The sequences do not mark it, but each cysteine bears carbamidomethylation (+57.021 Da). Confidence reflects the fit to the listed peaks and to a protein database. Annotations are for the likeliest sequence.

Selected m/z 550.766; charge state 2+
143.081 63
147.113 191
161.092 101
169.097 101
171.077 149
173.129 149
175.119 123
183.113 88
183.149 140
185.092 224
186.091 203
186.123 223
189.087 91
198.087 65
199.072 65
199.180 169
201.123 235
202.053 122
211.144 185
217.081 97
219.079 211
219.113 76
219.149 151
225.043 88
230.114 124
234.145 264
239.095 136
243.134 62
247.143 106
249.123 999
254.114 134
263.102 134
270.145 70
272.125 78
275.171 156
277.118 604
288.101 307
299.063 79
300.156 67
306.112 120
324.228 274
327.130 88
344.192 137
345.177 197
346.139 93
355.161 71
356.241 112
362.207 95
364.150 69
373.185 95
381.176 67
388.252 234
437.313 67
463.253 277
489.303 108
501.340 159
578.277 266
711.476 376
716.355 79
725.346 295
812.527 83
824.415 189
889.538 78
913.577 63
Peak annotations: 147.113 [y1 +K], 234.145 [y2 +S], 362.207 [y3 +Q], 463.253 [y4 +T], 578.277 [y5 +D], 725.346 [y6 +F], 824.415 [y7 +V], 277.118 [b2 +FE], 344.192 [y3-H2O], 345.177 [y3-NH3], 249.123 [a2], 346.139 [int FDT-H2O], 364.150 [int FDT]
Rank 1: FEVFDTQSK - 99%
Modified residues: none; Share of listed intensity explained: 36%; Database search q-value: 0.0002; Protein: Transketolase (MMYC01_200365, A0A175WHS9); Organism: Madurella mycetomatis; Precursor neutral mass: 1099.517 Da; Cleavage: one end was not made by the enzyme

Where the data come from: Sample source (organism): Madurella mycetomatis. Sample conditions: strain: MM55; material: mycelia; treatment: iron limitation; time: 7 days; medium: iron-deplete yeast nitrogen base with glucose and glutamine, pH 6.5; extract: SDS lysate, FASP tryptic digest. Digestion: trypsin. Note that the data were acquired on Q Exactive with HCD fragmentation.